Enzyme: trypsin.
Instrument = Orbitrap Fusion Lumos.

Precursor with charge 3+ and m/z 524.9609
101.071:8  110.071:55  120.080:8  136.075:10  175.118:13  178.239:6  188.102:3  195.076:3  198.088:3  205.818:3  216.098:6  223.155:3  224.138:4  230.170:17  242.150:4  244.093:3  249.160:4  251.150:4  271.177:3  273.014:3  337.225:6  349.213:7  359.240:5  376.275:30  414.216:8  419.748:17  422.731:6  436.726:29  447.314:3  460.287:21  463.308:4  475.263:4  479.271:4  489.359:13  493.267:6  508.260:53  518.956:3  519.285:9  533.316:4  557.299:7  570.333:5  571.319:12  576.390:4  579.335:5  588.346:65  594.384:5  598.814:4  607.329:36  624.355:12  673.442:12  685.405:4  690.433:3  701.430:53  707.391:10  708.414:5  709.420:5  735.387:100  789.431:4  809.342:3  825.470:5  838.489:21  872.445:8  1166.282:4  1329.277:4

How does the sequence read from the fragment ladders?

Precursor record: m/z 524.9609 | charge 3+ | neutral mass 1571.861 Da.

y ions: C-terminus first, starting mass water plus a proton (19.018):
y1 175.118: +156.100 = R
y3 359.240: +184.122 = possibly A + L/I
y4 460.287: +101.047 = T
y5 588.346: +128.059 = Q
y6 701.430: +113.084 = L/I
y7 838.489: +137.059 = H
Subtract the last y ion from the whole peptide (MH+): 734.38 = an unread stretch

b series | from N-terminus | start H+ (1.007):
b2 508.260: +507.253 = possibly D + Y, or F + M, or M + M(+15.99), after taking off the terminal +229.16
b3 607.329: +99.069 = V
b4 735.387: +128.058 = Q
b5 872.445: +137.058 = H

From these steps alone: [507.253]VQHLQT[184.122]R. Mass does not tell L from I, so L stands for either.

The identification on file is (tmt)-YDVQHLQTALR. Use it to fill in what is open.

Gap 507.253 -> (tmt)-YD (507.253)
Gap 184.122 -> AL (184.121)
Peptide mass: 1571.862 Da (calculated).

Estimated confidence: almost certain
Labelled peaks:
imm. Q 101.07
imm. H 110.07
imm. Y 136.08
y1 175.12
internal-HL-28 223.16
tag ion 230.17
internal-LQ 242.15
internal-HL 251.15
y2-17 271.18
y3 359.24
y7^2 419.75
b5^2 436.73
y4 460.29
y8-17^2 475.26
b6^2 493.27
b2 508.26
p-18^3 518.96
p-17^3 519.29
y9^2 533.32
b7^2 557.30
y5-18 570.33
y5-17 571.32
a3 579.34
y5 588.35
b8-18^2 598.81
b3 607.33
y6 701.43
a4 707.39
b4 735.39
y7 838.49
b5 872.45